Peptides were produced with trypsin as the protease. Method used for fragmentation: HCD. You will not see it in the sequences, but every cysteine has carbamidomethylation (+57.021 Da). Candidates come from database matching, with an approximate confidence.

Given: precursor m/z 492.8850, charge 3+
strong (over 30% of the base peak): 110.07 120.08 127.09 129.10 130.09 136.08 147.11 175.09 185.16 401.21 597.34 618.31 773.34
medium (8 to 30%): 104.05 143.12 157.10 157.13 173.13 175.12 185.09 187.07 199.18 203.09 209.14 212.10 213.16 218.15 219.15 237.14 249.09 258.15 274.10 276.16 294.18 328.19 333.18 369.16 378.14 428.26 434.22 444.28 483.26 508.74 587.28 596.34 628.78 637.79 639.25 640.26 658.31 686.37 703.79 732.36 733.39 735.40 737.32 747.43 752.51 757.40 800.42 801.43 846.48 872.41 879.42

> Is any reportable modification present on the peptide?
Nope.

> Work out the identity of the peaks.
147.11 is y1, 110.07 is imm H, 129.10 is y1-H2O, 175.09 is a2, 130.09 is y1-NH3, 120.08 is imm F, 618.31 is y6, 879.42 is y8, 508.74 is y9^2, 628.78 is y11-H2O^2, 203.09 is b2, 104.05 is imm M, 637.79 is y11^2, 333.18 is y3, 434.22 is y4, 732.36 is y7, 258.15 is y2-H2O

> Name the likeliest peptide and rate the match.
AMEEHFNPSTGEK (99%)

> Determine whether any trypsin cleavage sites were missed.
No.

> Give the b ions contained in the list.
b2.